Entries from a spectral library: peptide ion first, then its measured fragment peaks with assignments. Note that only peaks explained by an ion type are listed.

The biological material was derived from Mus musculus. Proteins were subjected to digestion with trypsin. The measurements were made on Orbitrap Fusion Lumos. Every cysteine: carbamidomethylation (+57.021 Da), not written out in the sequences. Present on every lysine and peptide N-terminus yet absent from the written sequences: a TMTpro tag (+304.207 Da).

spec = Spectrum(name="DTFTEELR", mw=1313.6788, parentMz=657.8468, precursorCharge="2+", mz_array=np.array([120.080, 158.092, 175.119, 271.174, 288.203, 305.214, 360.140, 417.245, 420.241, 521.288, 546.287, 640.362, 647.335, 668.357, 751.394, 769.404, 794.402, 870.447, 895.450, 898.446, 1009.476, 1027.488, 1314.685]), intensity_array=np.array([166, 184, 837, 195, 804, 499, 106, 240, 202, 141, 80, 59, 63, 164, 125, 115, 76, 97, 999, 165, 67, 171, 457]), label=["imm F", "y1-NH3", "y1", "y2-NH3", "y2", "intact tag", "internal TEE", "y3", "b1", "b2", "y4", "a3", "y5", "b3", "b4-H2O", "b4", "y6", "a5", "y7", "b5", "b6-H2O", "b6", "p"])
Confidence: secure